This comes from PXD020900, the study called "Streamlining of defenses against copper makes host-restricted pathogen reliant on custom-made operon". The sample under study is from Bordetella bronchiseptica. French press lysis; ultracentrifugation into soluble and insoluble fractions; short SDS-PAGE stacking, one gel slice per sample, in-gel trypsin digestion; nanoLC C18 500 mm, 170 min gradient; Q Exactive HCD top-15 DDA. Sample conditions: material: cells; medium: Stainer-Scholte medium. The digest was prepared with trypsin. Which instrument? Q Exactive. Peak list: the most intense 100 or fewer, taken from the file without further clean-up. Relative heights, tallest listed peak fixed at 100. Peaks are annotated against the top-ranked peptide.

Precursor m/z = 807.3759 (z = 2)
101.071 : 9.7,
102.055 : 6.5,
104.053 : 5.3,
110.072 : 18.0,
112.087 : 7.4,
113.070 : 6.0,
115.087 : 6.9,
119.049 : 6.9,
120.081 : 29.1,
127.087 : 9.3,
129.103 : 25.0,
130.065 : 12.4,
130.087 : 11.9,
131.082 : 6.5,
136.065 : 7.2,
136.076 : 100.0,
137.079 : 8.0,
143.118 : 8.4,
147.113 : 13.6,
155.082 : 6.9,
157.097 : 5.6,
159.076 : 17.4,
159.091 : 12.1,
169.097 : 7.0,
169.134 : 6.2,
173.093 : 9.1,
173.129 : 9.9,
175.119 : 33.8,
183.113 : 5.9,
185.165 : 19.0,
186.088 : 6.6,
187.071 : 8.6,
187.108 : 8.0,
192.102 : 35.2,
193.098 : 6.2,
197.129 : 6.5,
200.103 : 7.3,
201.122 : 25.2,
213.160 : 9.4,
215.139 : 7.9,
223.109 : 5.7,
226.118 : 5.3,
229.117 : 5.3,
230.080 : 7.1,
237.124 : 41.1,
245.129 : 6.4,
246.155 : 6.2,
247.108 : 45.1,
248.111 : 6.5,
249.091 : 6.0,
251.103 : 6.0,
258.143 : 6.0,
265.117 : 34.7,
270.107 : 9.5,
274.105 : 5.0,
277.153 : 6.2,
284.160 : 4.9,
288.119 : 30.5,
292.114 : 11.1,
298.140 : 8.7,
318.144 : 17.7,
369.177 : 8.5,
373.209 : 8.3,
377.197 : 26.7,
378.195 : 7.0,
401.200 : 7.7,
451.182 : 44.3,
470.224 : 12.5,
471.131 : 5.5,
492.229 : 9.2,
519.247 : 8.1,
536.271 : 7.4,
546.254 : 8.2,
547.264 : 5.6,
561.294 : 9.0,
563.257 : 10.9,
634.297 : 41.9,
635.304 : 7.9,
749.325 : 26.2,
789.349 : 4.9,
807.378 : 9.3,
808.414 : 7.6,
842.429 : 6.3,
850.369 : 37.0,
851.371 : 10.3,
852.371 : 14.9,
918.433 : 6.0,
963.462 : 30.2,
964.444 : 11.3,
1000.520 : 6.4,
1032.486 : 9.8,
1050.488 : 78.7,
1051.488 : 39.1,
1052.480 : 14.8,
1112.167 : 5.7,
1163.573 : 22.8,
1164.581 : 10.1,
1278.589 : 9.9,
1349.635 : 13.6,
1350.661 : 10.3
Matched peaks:
- 175.119: y1 +R
- 246.155: y2 +A
- 377.197: y3 +M
- 492.229: y4 +D
- 563.257: y5 +A
- 634.297: y6 +A
- 749.325: y7 +D
- 850.369: y8 +T
- 963.462: y9 +L
- 1050.488: y10 +S
- 1163.573: y11 +I
- 1278.589: y12 +D
- 1349.635: y13 +A
- 265.117: b2 +YT
- 451.182: b4 +AD
- 1032.486: y10-H2O
- 247.108: b2-H2O
- 318.144: b3-H2O
- 546.254: b5-H2O
- 237.124: a2
- 807.378: prec 2+
- 155.082: TA-H2O internal
- 159.076: AD-CO internal
- 173.093: TA internal
- 173.129: IS-CO internal
- 183.113: IS-H2O internal
- 187.071: AD internal
- 197.129: LT-H2O internal
- 201.122: IS internal
- 215.139: LT internal
- 229.117: DI internal
- 270.107: TAD-H2O internal
- 288.119: TAD internal
- 401.200: TADI internal
- 104.053: imm. M
- 112.087: imm. R-NH3
- 136.076: imm. Y
- 137.079: imm. Y 13C
- 248.111: b2-H2O 13C
- 635.304: y6 13C
- 851.371: y8 13C
- 1051.488: y10 13C
- 1164.581: y11 13C
Call: YTADISLTDAADMAR [confident, 99%]
Mods: none
Calculated mass: 1612.7403 Da
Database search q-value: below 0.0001
Source protein: Glutamine-dependent NAD(+) synthetase (nadE, A0ABR4RF36)
Protein's organism: Bordetella bronchiseptica
Measured neutral mass: 1612.737 Da
Order taken from the database: Y1-T2